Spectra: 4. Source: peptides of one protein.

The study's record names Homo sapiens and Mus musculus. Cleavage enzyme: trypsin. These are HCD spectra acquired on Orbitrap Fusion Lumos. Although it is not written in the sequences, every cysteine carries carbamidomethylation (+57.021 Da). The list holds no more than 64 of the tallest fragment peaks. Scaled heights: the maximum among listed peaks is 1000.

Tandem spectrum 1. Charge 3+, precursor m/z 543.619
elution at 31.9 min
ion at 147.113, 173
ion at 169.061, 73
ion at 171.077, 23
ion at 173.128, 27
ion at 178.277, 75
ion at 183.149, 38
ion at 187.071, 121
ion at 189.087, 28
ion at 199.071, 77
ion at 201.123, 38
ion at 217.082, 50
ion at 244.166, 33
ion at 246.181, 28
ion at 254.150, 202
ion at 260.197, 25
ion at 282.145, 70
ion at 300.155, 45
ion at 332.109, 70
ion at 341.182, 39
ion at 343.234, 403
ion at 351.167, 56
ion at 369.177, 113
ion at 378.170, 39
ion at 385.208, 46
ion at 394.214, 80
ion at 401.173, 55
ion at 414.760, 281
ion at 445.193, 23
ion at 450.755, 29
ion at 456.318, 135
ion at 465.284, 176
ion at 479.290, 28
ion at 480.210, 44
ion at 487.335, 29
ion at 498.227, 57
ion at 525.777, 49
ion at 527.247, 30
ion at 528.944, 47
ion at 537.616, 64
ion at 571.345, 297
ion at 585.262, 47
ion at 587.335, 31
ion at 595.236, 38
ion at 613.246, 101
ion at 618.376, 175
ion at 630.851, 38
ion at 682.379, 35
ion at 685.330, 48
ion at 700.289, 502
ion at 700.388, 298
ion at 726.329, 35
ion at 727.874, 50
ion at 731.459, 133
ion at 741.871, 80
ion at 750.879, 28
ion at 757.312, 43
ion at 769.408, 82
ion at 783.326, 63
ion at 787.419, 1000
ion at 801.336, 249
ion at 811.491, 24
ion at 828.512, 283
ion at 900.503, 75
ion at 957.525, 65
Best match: (pyro)-QRETSDTPIMRALK
Match confidence: high
What each peak is:
ion	m/z
y1	147.113
y2	260.197
b7++	401.173
y7++	414.760
y8++	465.284
y4	487.335
b4	498.227
precursor-H2O+++	537.616
b5	585.262
y5	618.376
b12++	685.330
b6	700.289
y6	731.459
b13++	741.871
b7-H2O	783.326
b7	801.336
y7-NH3	811.491
y7	828.512
Probably mixed in: EGISEDLPVK (2+, m/z 543.79): b2 187.071, y2 246.181, b3 300.155, y3 343.234, y4 456.318, y5 571.345, y6 700.388, y7 787.419, y8 900.503, y9 957.525

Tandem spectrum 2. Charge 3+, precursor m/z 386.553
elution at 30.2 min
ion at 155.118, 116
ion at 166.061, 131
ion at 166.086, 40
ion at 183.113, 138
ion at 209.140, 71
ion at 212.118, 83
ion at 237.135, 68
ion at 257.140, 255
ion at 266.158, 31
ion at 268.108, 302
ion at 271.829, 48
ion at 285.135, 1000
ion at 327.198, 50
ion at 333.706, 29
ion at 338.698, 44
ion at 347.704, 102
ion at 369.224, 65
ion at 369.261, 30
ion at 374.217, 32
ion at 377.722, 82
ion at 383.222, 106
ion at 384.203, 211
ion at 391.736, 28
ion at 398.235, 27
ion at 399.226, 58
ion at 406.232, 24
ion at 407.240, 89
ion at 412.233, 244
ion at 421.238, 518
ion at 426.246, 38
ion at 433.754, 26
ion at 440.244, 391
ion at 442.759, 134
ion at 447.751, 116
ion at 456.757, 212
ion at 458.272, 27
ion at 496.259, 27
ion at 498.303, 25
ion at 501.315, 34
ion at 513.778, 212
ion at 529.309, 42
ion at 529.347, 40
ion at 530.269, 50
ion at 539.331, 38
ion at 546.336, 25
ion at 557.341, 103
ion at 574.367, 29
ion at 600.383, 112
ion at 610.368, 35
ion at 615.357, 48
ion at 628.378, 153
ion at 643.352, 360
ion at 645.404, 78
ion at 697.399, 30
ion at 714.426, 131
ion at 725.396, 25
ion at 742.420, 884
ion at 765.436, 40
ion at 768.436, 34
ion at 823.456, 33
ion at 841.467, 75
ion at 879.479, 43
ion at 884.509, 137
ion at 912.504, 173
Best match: FHVLRTSANL
Match confidence: high
What each peak is:
ion	m/z
internal HV-CO	209.140
internal HV	237.135
a2	257.140
b2	285.135
b5++	327.198
internal VLR	369.261
b6++	377.722
b3	384.203
b7-H2O++	412.233
b7++	421.238
b8-H2O++	447.751
b8++	456.757
internal LRTS	458.272
b9++	513.778
y6-H2O	643.352
b7-H2O	823.456
b7	841.467
a8	884.509
b8	912.504

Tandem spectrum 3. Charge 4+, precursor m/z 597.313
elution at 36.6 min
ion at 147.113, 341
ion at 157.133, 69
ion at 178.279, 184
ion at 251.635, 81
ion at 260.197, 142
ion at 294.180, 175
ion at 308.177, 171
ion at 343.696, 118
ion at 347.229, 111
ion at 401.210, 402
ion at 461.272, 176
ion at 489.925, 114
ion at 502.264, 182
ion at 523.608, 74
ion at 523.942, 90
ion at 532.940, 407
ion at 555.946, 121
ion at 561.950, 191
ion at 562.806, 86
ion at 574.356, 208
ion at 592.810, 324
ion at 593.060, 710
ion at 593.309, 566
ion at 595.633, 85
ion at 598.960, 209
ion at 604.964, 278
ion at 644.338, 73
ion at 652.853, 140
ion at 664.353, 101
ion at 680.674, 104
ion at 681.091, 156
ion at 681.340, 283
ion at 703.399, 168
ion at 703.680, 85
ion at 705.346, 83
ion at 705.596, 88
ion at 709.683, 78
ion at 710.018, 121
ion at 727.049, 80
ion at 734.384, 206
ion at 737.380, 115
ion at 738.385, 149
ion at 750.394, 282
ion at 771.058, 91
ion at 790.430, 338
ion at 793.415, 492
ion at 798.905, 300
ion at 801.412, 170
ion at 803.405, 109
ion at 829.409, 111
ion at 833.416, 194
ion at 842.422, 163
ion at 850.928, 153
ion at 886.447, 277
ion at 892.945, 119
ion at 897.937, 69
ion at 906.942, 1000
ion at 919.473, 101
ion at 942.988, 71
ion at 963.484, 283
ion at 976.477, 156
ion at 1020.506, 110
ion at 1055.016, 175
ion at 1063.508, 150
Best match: HARHIADLRAYYESEINSLK
Match confidence: high
What each peak is:
ion	m/z
y1	147.113
b4++	251.635
y2	260.197
b5++	308.177
b6++	343.696
y3	347.229
b7++	401.210
y4	461.272
b12+++	489.925
b4	502.264
b13+++	532.940
b14+++	561.950
b10-NH3++	562.806
y5	574.356
precursor-H2O++++	592.810
precursor-NH3++++	593.060
precursor-NH3++++ isotope	593.309
b15+++	604.964
b11-NH3++	644.338
b11++	652.853
b17+++	680.674
y6	703.399
b18+++	709.683
b18+++ isotope	710.018
b12++	734.384
y19+++	750.394
y7	790.430
y13++	793.415
b13++	798.905
b7	801.412
b14-H2O++	833.416
b14++	842.422
y14++	850.928
y15++	886.447
b15-H2O++	897.937
b15++	906.942
y8	919.473
y16++	942.988
b16++	963.484
b17++	1020.506
b18-H2O++	1055.016

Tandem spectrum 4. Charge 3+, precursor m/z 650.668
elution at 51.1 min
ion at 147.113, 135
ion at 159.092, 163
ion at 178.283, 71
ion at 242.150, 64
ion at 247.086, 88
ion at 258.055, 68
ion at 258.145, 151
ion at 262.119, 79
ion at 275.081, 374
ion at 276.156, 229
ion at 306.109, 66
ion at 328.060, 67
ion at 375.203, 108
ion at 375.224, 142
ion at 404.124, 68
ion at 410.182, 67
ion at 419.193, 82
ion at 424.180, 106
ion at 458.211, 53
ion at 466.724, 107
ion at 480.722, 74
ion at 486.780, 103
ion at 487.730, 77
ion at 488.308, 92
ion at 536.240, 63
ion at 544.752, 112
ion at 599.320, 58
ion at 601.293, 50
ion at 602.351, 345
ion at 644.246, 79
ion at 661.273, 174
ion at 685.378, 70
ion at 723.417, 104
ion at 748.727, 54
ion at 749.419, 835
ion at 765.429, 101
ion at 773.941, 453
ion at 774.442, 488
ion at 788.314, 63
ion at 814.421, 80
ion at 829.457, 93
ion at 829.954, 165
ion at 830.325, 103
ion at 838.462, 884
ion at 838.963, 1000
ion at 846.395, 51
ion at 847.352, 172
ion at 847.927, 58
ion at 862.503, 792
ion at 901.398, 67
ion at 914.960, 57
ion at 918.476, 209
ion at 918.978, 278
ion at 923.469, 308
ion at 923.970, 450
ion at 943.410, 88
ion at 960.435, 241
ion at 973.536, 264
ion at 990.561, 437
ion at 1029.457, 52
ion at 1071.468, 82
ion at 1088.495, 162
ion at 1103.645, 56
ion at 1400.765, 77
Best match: NCETRWLQLFNLVEK
Match confidence: high
What each peak is:
ion	m/z
y1	147.113
immonium W	159.092
internal LQ	242.150
a2	247.086
b2-NH3	258.055
y2-H2O	258.145
internal FN	262.119
b2	275.081
y2	276.156
internal LFN	375.203
y3	375.224
b3	404.124
b6++	424.180
b7++	480.722
y8-H2O++	486.780
y4	488.308
b8-NH3++	536.240
b8++	544.752
b9++	601.293
y5	602.351
b5-NH3	644.246
b5	661.273
y11++	723.417
y6	749.419
y12-NH3++	765.429
y12++	773.941
y12++ isotope	774.442
y13-H2O++	829.457
y13-NH3++	829.954
b6-NH3	830.325
y13++	838.462
y13++ isotope	838.963
b6	847.352
y7	862.503
y14++	918.476
y14++ isotope	918.978
b7-NH3	943.410
b7	960.435
y8-NH3	973.536
y8	990.561
b8-NH3	1071.468
b8	1088.495
y9	1103.645

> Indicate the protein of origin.
M-phase phosphoprotein 9 (MPHOSPH9, Q99550, Homo sapiens).

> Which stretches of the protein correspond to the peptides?
NCETRWLQLFNLVEK (84-98), HARHIADLRAYYESEINSLK (603-622), QRETSDTPIMRALK (887-900), FHVLRTSANL (1174-1183).

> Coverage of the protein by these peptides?
5% of the protein: 59 of 1183 residues.